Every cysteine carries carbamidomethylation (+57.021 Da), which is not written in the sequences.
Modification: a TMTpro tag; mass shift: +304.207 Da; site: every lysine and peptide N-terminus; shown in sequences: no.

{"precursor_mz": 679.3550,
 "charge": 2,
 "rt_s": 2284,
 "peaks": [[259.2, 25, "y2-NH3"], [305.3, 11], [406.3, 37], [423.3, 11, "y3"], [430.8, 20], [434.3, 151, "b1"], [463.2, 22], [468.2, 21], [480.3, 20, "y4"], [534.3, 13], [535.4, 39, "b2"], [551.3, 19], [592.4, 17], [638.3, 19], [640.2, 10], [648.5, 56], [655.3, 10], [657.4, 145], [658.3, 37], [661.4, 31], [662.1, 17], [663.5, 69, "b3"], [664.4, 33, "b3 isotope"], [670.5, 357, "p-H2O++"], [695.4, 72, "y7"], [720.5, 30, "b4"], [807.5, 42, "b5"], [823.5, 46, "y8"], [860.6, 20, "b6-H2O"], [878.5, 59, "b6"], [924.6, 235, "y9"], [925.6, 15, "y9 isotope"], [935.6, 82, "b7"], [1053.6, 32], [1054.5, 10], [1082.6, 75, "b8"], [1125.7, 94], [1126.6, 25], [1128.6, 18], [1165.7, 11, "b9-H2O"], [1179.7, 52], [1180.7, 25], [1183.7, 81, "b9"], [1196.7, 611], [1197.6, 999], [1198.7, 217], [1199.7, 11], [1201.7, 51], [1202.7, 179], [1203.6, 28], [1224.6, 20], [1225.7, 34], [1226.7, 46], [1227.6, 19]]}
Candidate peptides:
* ETQGSAGFTR, confident, 99%
Molecular formula: C51[13C]7H93N15[15N]2O20 | Calculated mass: 1356.6958 Da | Share of listed intensity explained: 33% | Cleavages seen: 9 of 9 | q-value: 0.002 | Observed mass: 1356.695 Da | Cleavage: one end was not made by the enzyme

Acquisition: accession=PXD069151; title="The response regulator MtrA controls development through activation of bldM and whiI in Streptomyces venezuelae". Organism of origin: Streptomyces venezuelae. Mycelium from 5-day agar colonies lysed (SDS, French press, boiling), methanol/chloroform precipitated, trypsin digested, TMT16plex (12 channels) labelled, pooled, high-pH reversed-phase fractionated, analysed on Orbitrap Eclipse with RTS. Experimental condition: strain: NRRL B-65442; material: mycelium from agar colonies; time: 5 days; mixed channels: wild type and mtrA deletion, each on MYM agar and R2YE agar; genome: NZ_CP018074.1. Cleaved with trypsin. The spectra come from Orbitrap Eclipse, and fragmentation was by CID. Low-resolution MS/MS; allow 0.5 m/z on fragment masses.